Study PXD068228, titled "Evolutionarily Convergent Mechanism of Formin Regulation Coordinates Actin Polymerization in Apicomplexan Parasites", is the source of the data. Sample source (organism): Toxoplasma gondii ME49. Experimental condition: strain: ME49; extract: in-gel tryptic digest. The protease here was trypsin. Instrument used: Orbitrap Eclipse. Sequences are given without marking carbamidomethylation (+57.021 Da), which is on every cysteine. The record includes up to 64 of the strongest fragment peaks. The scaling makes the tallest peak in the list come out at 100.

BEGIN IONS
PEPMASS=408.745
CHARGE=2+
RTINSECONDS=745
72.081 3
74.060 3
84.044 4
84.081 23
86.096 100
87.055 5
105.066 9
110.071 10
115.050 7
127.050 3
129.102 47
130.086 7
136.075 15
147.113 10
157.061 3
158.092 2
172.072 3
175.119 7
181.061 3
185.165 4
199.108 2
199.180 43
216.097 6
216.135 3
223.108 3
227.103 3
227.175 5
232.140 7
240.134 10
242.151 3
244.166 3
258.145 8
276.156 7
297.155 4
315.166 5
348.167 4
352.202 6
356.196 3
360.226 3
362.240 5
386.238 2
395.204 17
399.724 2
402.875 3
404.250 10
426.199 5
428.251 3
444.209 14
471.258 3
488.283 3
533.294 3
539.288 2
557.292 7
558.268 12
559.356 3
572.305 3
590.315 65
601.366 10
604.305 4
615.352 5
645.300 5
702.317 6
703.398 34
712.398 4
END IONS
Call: LLGEKEK 99%
Chemical formula: C36H65N9O12; Theoretical neutral mass: 815.4753 Da; Share of listed intensity explained: 64%; Bonds covered: 6 of 6; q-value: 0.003; From protein: Transmembrane protein (TGME49_313080, A0A125YIQ9); Protein's organism: Toxoplasma gondii; Measured neutral mass: 815.475 Da; Stretches of unproven order: none
Ion assignments: y1 147.113, y2 276.156, y3 404.250, y4 533.294, y5 590.315, y6 703.398, y6^2 352.202, b2 227.175, y1-H2O 129.102, y1-NH3 130.086, y2-H2O 258.145, y3-H2O 386.238, y5-H2O 572.305, a2 199.180, int(GEK-H2O) 297.155, int(GEK) 315.166, int(LGEK) 428.251, int(GEKE) 444.209, E-H2O immonium 84.044, K-NH3 immonium 84.081, L/I immonium 86.096